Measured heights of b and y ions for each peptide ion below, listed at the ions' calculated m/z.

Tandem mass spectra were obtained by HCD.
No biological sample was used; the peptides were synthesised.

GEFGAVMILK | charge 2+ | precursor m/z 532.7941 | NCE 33
"147.113","17" = y1
"187.071","41" = b2
"260.197","23" = y2
"334.140","3" = b3
"373.281","16" = y3
"391.161","2" = b4
"439.762","9" = y8++
"462.198","2" = b5
"504.321","28" = y4
"603.390","27" = y5
"674.427","27" = y6
"731.448","100" = y7
"878.517","46" = y8

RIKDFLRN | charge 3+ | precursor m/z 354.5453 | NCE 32
"133.061","6" = y1
"257.161","52" = b4++
"270.192","88" = b2
"289.162","39" = y2
"398.287","47" = b3
"402.246","100" = y3
"513.314","44" = b4
"549.314","82" = y4
"660.383","4" = b5
"664.341","48" = y5

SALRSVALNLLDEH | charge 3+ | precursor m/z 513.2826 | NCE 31
"156.077","64" = y1
"159.076","9" = b2
"257.119","2" = y4++
"258.150","2" = b5++
"285.119","35" = y2
"307.685","4" = b6++
"313.661","4" = y5++
"343.203","10" = b7++
"399.745","4" = b8++
"400.146","59" = y3
"428.262","4" = b4
"456.767","5" = b9++
"513.230","82" = y4
"513.309","7" = b10++
"515.294","5" = b5
"614.362","24" = b6
"626.314","29" = y5
"633.844","1" = y11++
"685.399","100" = b7
"690.386","7" = y12++
"740.357","29" = y6
"798.483","33" = b8
"853.441","4" = y7
"912.526","36" = b9
"924.479","1" = y8
"1025.610","3" = b10

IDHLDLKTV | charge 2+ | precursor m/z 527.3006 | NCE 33
"110.071","29" = imm. H
"118.086","13" = y1
"219.134","80" = y2
"229.118","11" = b2
"347.229","13" = y3
"366.177","100" = b3
"413.245","37" = y7++
"418.237","6" = b7++
"460.313","9" = y4
"468.761","26" = b8++
"470.759","20" = y8++
"479.261","35" = b4
"575.340","10" = y5
"594.288","95" = b5
"688.424","12" = y6
"707.372","49" = b6
"825.483","7" = y7
"835.467","14" = b7
"936.515","2" = b8
"940.510","4" = y8

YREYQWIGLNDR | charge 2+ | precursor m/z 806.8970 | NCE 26
"175.119","100" = y1
"320.172","14" = b2
"404.189","4" = y3
"449.214","6" = b3
"574.294","32" = y5
"612.278","5" = b4
"687.378","21" = y6
"725.365","3" = y11++
"740.336","17" = b5
"873.458","30" = y7
"926.416","12" = b6
"1001.516","16" = y8
"1039.500","25" = b7
"1164.580","17" = y9
"1209.605","6" = b9
"1293.622","28" = y10
"1323.648","5" = b10
"1438.675","72" = b11

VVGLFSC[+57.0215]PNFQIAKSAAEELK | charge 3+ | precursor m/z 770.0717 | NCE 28
"147.113","9" = y1
"199.144","44" = b2
"256.166","72" = b3
"260.197","14" = y2
"369.250","13" = b4
"473.764","2" = y9++
"516.318","4" = b5
"518.282","5" = y4
"589.319","5" = y5
"660.356","5" = y6
"667.869","3" = y12++
"724.891","3" = y13++
"747.388","15" = y7
"763.381","2" = b7
"773.417","100" = y14++
"853.433","43" = y15++
"875.483","9" = y8
"896.949","73" = y16++
"946.520","22" = y9
"970.483","88" = y17++
"1027.025","8" = y18++
"1055.536","75" = y19++
"1059.604","11" = y10
"1105.070","2" = y20++
"1187.663","9" = y11
"1334.731","5" = y12
"1448.774","3" = y13
"1545.827","19" = y14
"1792.890","1" = y16